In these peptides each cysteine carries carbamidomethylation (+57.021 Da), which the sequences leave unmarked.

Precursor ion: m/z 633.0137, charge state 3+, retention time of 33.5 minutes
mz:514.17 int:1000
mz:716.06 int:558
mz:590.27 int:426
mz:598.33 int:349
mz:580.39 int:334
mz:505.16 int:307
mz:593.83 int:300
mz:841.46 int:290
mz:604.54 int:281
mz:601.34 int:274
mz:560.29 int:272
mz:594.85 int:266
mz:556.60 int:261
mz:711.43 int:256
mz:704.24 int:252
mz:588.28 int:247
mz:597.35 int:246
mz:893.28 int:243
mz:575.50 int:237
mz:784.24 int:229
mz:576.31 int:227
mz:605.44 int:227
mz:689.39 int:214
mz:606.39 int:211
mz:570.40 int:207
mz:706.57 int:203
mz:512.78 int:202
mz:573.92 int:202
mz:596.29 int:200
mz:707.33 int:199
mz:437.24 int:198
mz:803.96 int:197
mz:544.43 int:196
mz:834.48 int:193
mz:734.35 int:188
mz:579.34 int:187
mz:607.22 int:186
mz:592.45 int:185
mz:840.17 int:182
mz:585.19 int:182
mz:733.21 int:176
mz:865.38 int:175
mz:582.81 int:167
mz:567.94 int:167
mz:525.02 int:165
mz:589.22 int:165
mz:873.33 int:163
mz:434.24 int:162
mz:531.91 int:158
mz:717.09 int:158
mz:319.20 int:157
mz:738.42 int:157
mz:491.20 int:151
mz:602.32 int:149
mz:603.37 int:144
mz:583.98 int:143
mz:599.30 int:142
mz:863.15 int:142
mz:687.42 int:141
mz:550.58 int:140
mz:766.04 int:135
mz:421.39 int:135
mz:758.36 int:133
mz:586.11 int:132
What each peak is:
- y6, 704.24
- y7 +H, 841.46
- y9++ +FV, 544.43
- y10++ +V, 593.83
- y12++ +ED, 716.06
- y14++ +TK[+8.0142], 834.48
- b5, 596.29
- b10++, 597.35
- b14++, 803.96
Best hit: NDTK[+8.0142]EDVFVHQTAIK[+8.0142]K[+8.0142]
Match probability: 99%
Modifications: a heavy SILAC label on K4, a heavy SILAC label on K15 and a heavy SILAC label on K16
Chemical formula: C64[13C]18H133N17[15N]6O27
Calculated monoisotopic mass: 1896.0167 Da
Error: +1.3 ppm
Explained intensity: 17%
Bond coverage: 8 of 15
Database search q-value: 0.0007
Neutral mass: 1896.019 Da

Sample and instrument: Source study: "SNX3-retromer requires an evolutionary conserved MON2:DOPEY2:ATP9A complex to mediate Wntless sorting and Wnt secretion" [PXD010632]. The biological source of the sample is Homo sapiens. Conditions of this sample: strain: RPE-1; material: cell lysate; extract: GFP nanotrap immunoprecipitation; silac channels: GFP (light), GFP-SNX3 (medium), GFP-SNX12 (heavy). enzyme=trypsin. Mass spectrometer LTQ Orbitrap Velos, fragmentation CID. Fragment tolerance: 0.5 m/z.